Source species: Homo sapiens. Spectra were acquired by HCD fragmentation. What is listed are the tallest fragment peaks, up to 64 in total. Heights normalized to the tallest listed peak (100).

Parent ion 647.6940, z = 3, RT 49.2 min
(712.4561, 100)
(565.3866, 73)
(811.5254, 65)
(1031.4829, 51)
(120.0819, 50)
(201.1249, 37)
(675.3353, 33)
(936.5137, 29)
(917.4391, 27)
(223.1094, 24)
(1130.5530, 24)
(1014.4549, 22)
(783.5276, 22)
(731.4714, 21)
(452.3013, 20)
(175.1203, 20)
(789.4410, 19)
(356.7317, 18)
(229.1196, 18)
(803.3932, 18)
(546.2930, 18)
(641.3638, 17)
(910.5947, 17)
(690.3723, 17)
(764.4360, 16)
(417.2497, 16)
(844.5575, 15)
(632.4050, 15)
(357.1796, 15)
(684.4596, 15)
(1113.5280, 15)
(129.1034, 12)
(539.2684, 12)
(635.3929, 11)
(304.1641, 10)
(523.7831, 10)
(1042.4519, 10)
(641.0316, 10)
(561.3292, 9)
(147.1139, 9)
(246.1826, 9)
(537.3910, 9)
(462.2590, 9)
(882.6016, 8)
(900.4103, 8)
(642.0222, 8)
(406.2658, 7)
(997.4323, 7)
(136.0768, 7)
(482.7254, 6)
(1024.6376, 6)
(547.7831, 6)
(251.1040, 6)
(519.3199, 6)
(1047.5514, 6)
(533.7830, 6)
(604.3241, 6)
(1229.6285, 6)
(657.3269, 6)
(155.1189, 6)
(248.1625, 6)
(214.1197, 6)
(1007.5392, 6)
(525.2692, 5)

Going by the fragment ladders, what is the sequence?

In neutral form, the 3+ precursor at m/z 647.6940 has a mass of 1940.060 Da.

y fragments, read from the C-terminus, starting with one water and one proton (19.018):
y1 175.1203: +156.1025 = R
y2 304.1641: +129.0438 = E
y3 417.2497: +113.0856 = L/I
y4 546.2930: +129.0433 = E
y5 675.3353: +129.0423 = E
y6 803.3932: +128.0579 = Q
y7 917.4391: +114.0459 = N
y8 1031.4829: +114.0438 = N
y9 1130.5530: +99.0701 = V
y10 1229.6285: +99.0755 = V
Remaining mass between the last y ion and MH+: 711.44 = a gap (residues unknown)

Take a proton (1.007) as the start and read the b series from the N-terminus:
b ion 452.3013: +451.2940 = a gap (residues unknown)
b ion 565.3866: +113.0853 = L/I
b ion 712.4561: +147.0695 = F
b ion 811.5254: +99.0693 = V
b ion 910.5947: +99.0693 = V
b ion 1024.6376: +114.0429 = N

Sequence with mass gaps: [451.2940]LFVVNNQEELER. L = Leu or Ile.

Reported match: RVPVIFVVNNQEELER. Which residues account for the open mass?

The gap of 451.2940 is RVPV, calculated 451.291.
Whole peptide: calculated 1940.048 Da, measured 1940.060.

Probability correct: 99%
Annotated peaks: imm. F (120.0819) | y1 (175.1203) | int VN (214.1197) | y2 (304.1641) | b6^2+ (356.7317) | b7^2+ (406.2658) | y3 (417.2497) | b4 (452.3013) | a5 (537.3910) | y4 (546.2930) | b10-NH3^2+ (561.3292) | b5 (565.3866) | p-NH3^3+ (642.0222) | y5-H2O (657.3269) | y5 (675.3353) | a6 (684.4596) | b6 (712.4561) | a7 (783.5276) | y6 (803.3932) | b7 (811.5254) | a8 (882.6016) | y7-NH3 (900.4103) | b8 (910.5947) | y7 (917.4391) | y8-NH3 (1014.4549) | b9 (1024.6376) | y8 (1031.4829) | y9-NH3 (1113.5280) | y9 (1130.5530) | y10 (1229.6285)